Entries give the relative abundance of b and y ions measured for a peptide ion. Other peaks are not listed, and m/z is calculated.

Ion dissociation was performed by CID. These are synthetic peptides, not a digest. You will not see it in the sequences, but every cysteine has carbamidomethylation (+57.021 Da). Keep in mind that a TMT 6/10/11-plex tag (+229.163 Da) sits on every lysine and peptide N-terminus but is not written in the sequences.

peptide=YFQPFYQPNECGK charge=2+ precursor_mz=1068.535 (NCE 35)
933.4661 100 (y(6))
1468.7092 82 (y(10))
668.3605 78 (b(3))
1203.6036 45 (b(7))
540.3019 30 (b(2))
1300.6564 26 (b(8))
912.4817 24 (b(5))
1224.5880 17 (y(8))
593.3278 15 (y(3))
376.2757 14 (y(1))
393.2336 14 (b(1))
1075.5450 9 (b(6))
1743.8362 8 (y(12))
836.4134 7 (y(5))
1414.6993 7 (b(9))
433.2972 5 (y(2))
722.3704 5 (y(4))
1543.7419 5 (b(10))
1371.6565 4 (y(9))
765.4133 3 (b(4))
798.8875 3 (y(11)^2)
1596.7678 3 (y(11))
1703.7726 3 (b(11))
1760.7941 3 (b(12))
467.2367 2 (y(6)^2)
734.8583 2 (y(10)^2)
872.4218 1 (y(12)^2)

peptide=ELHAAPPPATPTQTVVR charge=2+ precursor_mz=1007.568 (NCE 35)
1263.7056 100 (y(12))
751.4300 78 (b(5))
680.3929 41 (b(4))
609.3558 19 (b(3))
1334.7427 16 (y(13))
472.2969 10 (b(2))
1166.6528 8 (y(11))
359.2128 7 (b(1))
1405.7798 7 (y(14))
800.4625 5 (y(7))
848.4828 4 (b(6))
1542.8387 4 (y(15))
901.5101 3 (y(8))
1069.6000 3 (y(10))
632.3564 2 (y(12)^2)
945.5355 2 (b(7))
972.5472 2 (y(9))
828.4650 1 (y(16)^2)
920.5120 1 (b(16)^2)
1113.6254 1 (b(9))
1655.9227 1 (y(16))

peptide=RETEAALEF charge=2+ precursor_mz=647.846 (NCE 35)
565.3062 100 (b(8)^2)
500.7849 34 (b(7)^2)
444.2429 17 (b(6)^2)
887.4784 12 (b(6))
1000.5625 12 (b(7))
616.3616 6 (b(3))
373.2057 5 (b(4)^2)
408.7243 5 (b(5)^2)
515.3139 4 (b(2))
745.4042 3 (b(4))
816.4413 3 (b(5))
1129.6051 3 (b(8))
386.2713 1 (b(1))
479.2500 1 (y(4))
550.2871 1 (y(5))

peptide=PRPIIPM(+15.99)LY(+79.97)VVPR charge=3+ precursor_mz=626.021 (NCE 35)
403.7761 100 (b(5)^2)
535.7589 56 (y(8)^2)
806.5450 50 (b(5))
753.4113 46 (b(10)^2)
802.9455 41 (b(11)^2)
582.3622 36 (b(8)^2)
272.1717 34 (y(2))
1070.5104 24 (y(8))
347.2341 21 (b(4)^2)
525.8202 20 (b(7)^2)
826.4222 17 (y(6))
713.3382 16 (y(5))
693.4609 15 (b(4))
703.8771 15 (b(9)^2)
452.3025 13 (b(6)^2)
470.3085 10 (y(4))
592.3009 10 (y(9)^2)
580.3768 9 (b(3))
851.4719 8 (b(12)^2)
371.2401 7 (y(3))
483.3241 7 (b(2))
357.1727 4 (y(5)^2)
413.7148 4 (y(6)^2)
648.8429 4 (y(10)^2)
775.4199 4 (y(12)^2)
973.4576 4 (y(7))
487.2325 3 (y(7)^2)
697.3693 3 (y(11)^2)
1050.6332 3 (b(7))
242.1657 2 (b(2)^2)
290.6920 2 (b(3)^2)
903.5977 2 (b(6))
1183.5945 2 (y(9))
1163.7172 1 (b(8))

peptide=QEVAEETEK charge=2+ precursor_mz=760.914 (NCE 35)
376.2757 100 (y(1))
487.2714 100 (b(2))
586.3398 80 (b(3))
935.4883 80 (y(6))
657.3769 71 (b(4))
1034.5568 67 (y(7))
1163.5994 65 (y(8))
735.4086 61 (y(4))
606.3660 59 (y(3))
786.4195 59 (b(5))
915.4621 55 (b(6))
358.2288 45 (b(1))
1145.5524 43 (b(8))
864.4512 39 (y(5))
505.3183 37 (y(2))
1016.5098 24 (b(7))
432.7292 18 (y(5)^2)
468.2478 12 (y(6)^2)
517.7820 10 (y(7)^2)
582.3033 10 (y(8)^2)
368.2079 4 (y(4)^2)

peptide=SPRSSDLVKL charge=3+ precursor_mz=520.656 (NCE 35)
430.2272 100 (b(6)^2)
701.5123 56 (y(4))
489.3598 12 (y(2))
588.4282 9 (y(3))
285.6817 4 (b(3)^2)
486.7692 4 (b(7)^2)
622.3822 4 (y(9)^2)
317.2022 3 (b(1))
372.7137 2 (b(5)^2)
536.3034 2 (b(8)^2)
570.3561 2 (b(3))
859.4471 1 (b(6))

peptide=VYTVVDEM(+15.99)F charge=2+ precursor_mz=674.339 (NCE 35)
791.4865 100 (b(5))
593.3496 50 (b(3))
1035.5560 40 (b(7))
557.1912 33 (y(4))
692.4180 31 (b(4))
656.2596 28 (y(5))
755.3280 21 (y(6))
906.5134 20 (b(6))
313.1216 19 (y(2))
492.3019 9 (b(2))
856.3757 7 (y(7))
442.1642 4 (y(3))
1019.4390 3 (y(8))
1182.5914 3 (b(8))
329.2386 2 (b(1))

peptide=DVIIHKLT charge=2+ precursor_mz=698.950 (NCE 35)
639.4209 100 (b(7)^2)
582.8789 85 (b(6)^2)
670.4337 39 (b(4))
557.3496 33 (b(3))
727.4664 32 (y(4))
345.1971 25 (b(1))
840.5505 24 (y(5))
590.4075 23 (y(3))
444.2656 22 (b(2))
953.6345 16 (y(6))
807.4926 13 (b(5))
1052.7029 13 (y(7))
526.8551 7 (y(7)^2)
477.3209 1 (y(6)^2)

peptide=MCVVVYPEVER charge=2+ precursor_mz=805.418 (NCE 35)
719.3782 100 (b(4))
981.5099 97 (b(6))
818.4466 90 (b(5))
990.5255 67 (y(8))
1249.6245 61 (y(10))
891.4570 57 (y(7))
620.3098 56 (b(3))
521.2413 48 (b(2))
792.3887 46 (y(6))
629.3253 43 (y(5))
1089.5939 33 (y(9))
403.2299 32 (y(3))
1207.6052 31 (b(8))
361.2107 26 (b(1))
1435.7163 25 (b(10))
1306.6737 7 (b(9))
304.1616 2 (y(2))
532.2725 2 (y(4))
446.2322 1 (y(7)^2)
545.3006 1 (y(9)^2)

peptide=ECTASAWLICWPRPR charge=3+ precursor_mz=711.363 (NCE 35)
849.3974 100 (b(6))
1035.4767 58 (b(7))
930.9579 57 (b(13)^2)
887.4374 54 (y(14)^2)
677.8637 47 (y(10)^2)
871.4355 44 (y(6))
525.3256 42 (y(4))
979.4844 38 (b(14)^2)
691.3282 36 (b(4))
1148.5608 31 (b(8))
807.4221 29 (y(13)^2)
778.3603 25 (b(5))
272.1717 22 (y(2))
984.5196 22 (y(7))
620.2911 18 (b(3))
492.7635 17 (y(7)^2)
519.2435 16 (b(2))
436.2214 14 (y(6)^2)
642.3452 14 (y(9)^2)
359.2128 12 (b(1))
263.1664 11 (y(4)^2)
356.2061 11 (y(5)^2)
428.2728 10 (y(3))
756.8983 10 (y(12)^2)
1261.6448 10 (b(9))
549.3055 9 (y(8)^2)
721.3797 6 (y(11)^2)
1097.6036 5 (y(8))
1421.6754 3 (b(10))
1283.6830 2 (y(9))
1607.7548 1 (b(11))

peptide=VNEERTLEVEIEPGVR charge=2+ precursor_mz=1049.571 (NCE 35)
1670.8799 100 (b(12))
428.2616 94 (y(4))
1428.7532 43 (b(10))
898.4993 42 (y(8))
1200.6422 36 (b(8))
670.3882 34 (y(6))
835.9435 28 (b(12)^2)
1027.5419 23 (y(9))
763.9123 20 (y(13)^2)
1241.6736 20 (y(11))
714.8802 19 (b(10)^2)
962.5149 19 (b(15)^2)
701.3668 17 (b(4))
572.3242 16 (b(3))
912.9807 15 (b(14)^2)
699.3910 13 (y(12)^2)
1140.6259 13 (y(10))
1924.0225 12 (b(15))
857.4678 9 (b(5))
1397.7747 9 (y(12))
771.4222 8 (b(11)^2)
1541.8373 8 (b(11))
1299.7106 7 (b(9))
1526.8173 7 (y(13))
799.4308 6 (y(7))
443.2816 5 (b(2))
828.4336 5 (y(14)^2)
1071.5996 5 (b(7))
557.3042 4 (y(5))
600.8247 4 (b(8)^2)
885.4550 4 (y(15)^2)
958.5155 4 (b(6))
329.2386 3 (b(1))
884.4700 3 (b(13)^2)
1824.9541 3 (b(14))
650.3589 2 (b(9)^2)
1655.8599 2 (y(14))
570.8166 1 (y(10)^2)

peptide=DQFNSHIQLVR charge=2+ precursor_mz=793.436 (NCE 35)
600.3040 100 (b(8)^2)
656.8460 66 (b(9)^2)
345.1971 48 (b(1))
958.4580 38 (b(6))
1241.6749 38 (y(10))
473.2557 33 (b(2))
706.3802 31 (b(10)^2)
734.3671 29 (b(4))
536.2747 27 (b(7)^2)
1113.6163 27 (y(9))
1071.5421 24 (b(7))
966.5479 23 (y(8))
821.3991 22 (b(5))
1411.7532 22 (b(10))
479.7326 21 (b(6)^2)
765.4730 21 (y(6))
515.3300 20 (y(4))
852.5050 20 (y(7))
628.4141 19 (y(5))
620.3242 17 (b(3))
621.3411 10 (y(10)^2)
1199.6007 10 (b(8))
1312.6847 9 (b(9))
274.1874 4 (y(2))
387.2714 4 (y(3))
483.7776 2 (y(8)^2)